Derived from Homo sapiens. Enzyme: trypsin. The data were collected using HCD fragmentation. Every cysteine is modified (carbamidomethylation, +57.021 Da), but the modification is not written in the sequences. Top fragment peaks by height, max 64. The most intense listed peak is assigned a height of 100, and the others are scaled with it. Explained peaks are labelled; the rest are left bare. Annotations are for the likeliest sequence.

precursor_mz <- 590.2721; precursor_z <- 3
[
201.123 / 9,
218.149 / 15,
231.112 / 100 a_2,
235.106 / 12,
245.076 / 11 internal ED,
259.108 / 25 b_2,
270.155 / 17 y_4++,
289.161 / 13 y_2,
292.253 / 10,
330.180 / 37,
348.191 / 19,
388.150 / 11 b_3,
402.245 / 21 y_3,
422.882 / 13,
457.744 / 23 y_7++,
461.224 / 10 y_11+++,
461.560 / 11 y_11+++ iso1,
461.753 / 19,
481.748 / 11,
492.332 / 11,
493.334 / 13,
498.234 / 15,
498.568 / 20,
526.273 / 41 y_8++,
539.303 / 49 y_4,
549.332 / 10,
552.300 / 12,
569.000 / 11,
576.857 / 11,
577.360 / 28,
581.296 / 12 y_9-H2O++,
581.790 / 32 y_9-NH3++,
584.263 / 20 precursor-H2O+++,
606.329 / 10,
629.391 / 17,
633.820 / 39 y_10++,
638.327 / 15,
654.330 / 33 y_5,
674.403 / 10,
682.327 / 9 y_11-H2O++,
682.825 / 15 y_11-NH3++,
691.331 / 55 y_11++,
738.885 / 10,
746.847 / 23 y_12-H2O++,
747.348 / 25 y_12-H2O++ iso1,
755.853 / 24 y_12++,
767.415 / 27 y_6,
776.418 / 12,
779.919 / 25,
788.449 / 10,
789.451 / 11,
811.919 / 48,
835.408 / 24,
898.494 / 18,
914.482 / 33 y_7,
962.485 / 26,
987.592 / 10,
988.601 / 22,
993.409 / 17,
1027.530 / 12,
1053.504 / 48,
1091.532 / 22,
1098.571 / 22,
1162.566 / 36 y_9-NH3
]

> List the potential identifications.
(pyro)-QFEDSQHFIDHLNR
Est. probability: 99%